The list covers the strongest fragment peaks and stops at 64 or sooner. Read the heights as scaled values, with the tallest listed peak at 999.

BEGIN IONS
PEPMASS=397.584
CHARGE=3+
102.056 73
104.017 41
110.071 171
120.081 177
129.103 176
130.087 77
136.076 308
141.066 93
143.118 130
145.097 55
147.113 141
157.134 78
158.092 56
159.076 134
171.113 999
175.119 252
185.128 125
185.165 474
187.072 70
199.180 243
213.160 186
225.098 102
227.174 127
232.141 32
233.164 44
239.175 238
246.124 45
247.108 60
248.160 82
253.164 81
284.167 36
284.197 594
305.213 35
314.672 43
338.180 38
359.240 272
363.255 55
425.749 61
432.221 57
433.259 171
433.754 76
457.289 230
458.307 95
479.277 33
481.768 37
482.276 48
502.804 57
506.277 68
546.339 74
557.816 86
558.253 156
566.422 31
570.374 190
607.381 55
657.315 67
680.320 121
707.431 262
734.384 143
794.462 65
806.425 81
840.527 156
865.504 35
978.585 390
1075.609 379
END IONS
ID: VLLASHLGRPK - very high, 99%
Mods: none | Formula: C54H95N17O13 | Calculated mass: 1189.7295 Da | Intensity explained: 29% | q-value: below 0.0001 | Protein: Phosphoglycerate kinase (pgk, P40924) | Residues: 54-64 | Order not fixed by the main ion series: G8-P10
Peak assignments: 110.07: Imm-H, 129.10: y1-H2O, 130.09: y1-NH3, 147.11: y1, 185.17: a2, 213.16: b2, 338.18: SHL internal, 433.26: y8(2+), 457.29: y4, 546.34: y10(2+), 570.37: y5, 707.43: y6, 794.46: y7, 865.50: y8, 978.59: y9

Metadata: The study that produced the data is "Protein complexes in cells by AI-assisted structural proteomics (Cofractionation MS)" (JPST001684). Sampled organism(s): Bacillus subtilis subsp. subtilis str. 168. Sample conditions: strain: 168. The protease used was trypsin. Acquired on Q Exactive.